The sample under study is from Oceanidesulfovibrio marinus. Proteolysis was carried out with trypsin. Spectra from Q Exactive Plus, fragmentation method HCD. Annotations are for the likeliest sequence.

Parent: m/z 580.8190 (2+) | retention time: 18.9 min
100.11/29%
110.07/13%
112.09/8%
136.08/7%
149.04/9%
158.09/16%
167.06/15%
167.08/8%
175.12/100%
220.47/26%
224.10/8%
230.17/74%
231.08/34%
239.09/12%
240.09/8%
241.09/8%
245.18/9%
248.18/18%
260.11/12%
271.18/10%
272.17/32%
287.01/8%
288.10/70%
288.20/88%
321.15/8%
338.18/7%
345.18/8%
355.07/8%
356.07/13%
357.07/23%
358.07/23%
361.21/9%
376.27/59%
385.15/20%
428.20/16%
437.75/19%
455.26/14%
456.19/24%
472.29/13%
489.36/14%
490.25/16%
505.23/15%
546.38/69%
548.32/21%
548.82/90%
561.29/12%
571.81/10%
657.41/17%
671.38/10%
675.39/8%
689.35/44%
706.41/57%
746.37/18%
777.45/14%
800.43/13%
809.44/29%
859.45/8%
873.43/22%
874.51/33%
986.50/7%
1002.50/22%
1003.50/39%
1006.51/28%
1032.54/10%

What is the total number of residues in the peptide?
It contains 8 residues.

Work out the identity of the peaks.
y1 at 175.12; y2 at 288.20; y4 at 472.29; y6 at 671.38; y7 at 800.43; b1 at 361.21; b2 at 490.25; b3 at 561.29; b4 at 689.35; b6 at 873.43; y1-NH3 at 158.09; y2-NH3 at 271.18; y4-NH3 at 455.26; precursor-H2O²⁺ at 571.81; imm. R-NH3 at 112.09; intact tag at 230.17

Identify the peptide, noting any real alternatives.
(tmt)-MEAQPSIR (0.99)

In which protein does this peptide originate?
ABC transporter permease (DQK91_21155, A0A6P1ZA10), residues 562 to 569; it is shared, with other genes numbering 1.

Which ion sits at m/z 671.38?
mz=671.38; ion=y6; description=the last 6 residues (AQPSIR), charge 1+

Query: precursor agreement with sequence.
Using the theoretical m/z of 580.8184, one obtains an error of +1.0 ppm.